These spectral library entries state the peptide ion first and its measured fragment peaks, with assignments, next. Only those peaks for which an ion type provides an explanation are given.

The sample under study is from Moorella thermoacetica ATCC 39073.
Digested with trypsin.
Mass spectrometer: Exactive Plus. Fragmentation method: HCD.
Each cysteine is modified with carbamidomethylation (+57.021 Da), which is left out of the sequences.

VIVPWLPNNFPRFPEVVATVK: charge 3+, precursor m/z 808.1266
BEGIN PEAKS
[169.133,6] internal-VP-CO
[185.164,72] a2
[197.127,6] internal-VP
[201.122,5] y4-NH3²⁺
[211.143,4] internal-LP
[213.159,90] b2
[246.180,10] y2
[256.143,31] internal-PW-CO
[284.138,81] internal-PW
[312.225,8] b3
[347.227,10] y3
[383.204,6] internal-VPW
[397.221,29] internal-PWL
[418.262,10] y4
[496.289,5] internal-IVPW
[704.382,16] y18³⁺
[726.368,14] internal-PNNFPR
[752.408,5] y13²⁺
[848.957,6] y15-H2O²⁺
[849.456,9] y15-NH3²⁺
[857.962,100] y15²⁺
[914.504,43] y16²⁺
[1007.544,18] y17²⁺
[1047.563,8] y18-NH3²⁺
[1056.071,59] y18²⁺
[1105.598,9] y19²⁺
[1242.714,6] y11
[1714.918,16] y15
END PEAKS
Confidence: 0.99

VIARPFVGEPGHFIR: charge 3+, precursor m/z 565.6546
BEGIN PEAKS
[120.081,13] Imm-F
[127.086,21] internal-PG-CO
[155.081,7] internal-PG
[157.133,15] internal-IA-CO
[159.076,9] internal-GE-CO
[175.118,61] y1
[185.128,16] internal-IA
[185.164,58] a2
[187.071,10] internal-GE
[213.159,14] b2
[286.668,38] y4²⁺
[288.202,12] y2
[315.179,12] y5²⁺
[363.705,76] y6²⁺
[419.222,7] y7-H2O²⁺
[435.270,31] y3
[440.297,10] b4
[476.762,13] b9-NH3²⁺
[572.329,20] y4
[629.349,41] y5
[656.423,8] a6
[684.416,28] b6
[726.402,100] y6
[741.899,64] y13²⁺
[783.488,8] b7
[798.441,30] y14²⁺
[840.506,34] b8
[912.466,22] y8
[941.555,31] a9
[969.548,54] b9
[1123.620,7] b11
[1255.658,7] y11
END PEAKS
Confidence: 0.99

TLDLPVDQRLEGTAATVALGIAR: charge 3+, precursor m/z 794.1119
BEGIN PEAKS
[173.128,27] internal-TV-CO
[175.118,19] y1
[183.149,6] internal-LP-CO
[185.128,8] internal-AL
[187.144,62] a2
[197.128,7] b2-H2O
[201.123,19] internal-TV
[211.143,5] internal-LP
[215.138,34] b2
[229.117,5] internal-LD
[312.154,6] b3-H2O
[330.165,90] b3
[416.261,10] y4
[529.345,7] y5
[600.382,15] y6
[699.451,9] y7
[800.497,9] y8
[813.965,92] y16²⁺
[871.485,23] y17²⁺
[921.012,6] y18²⁺
[960.536,8] y19-H2O²⁺
[969.539,100] y19²⁺
[1026.088,11] y20²⁺
[1083.598,31] y21²⁺
[1100.637,7] y12
END PEAKS
Confidence: 0.99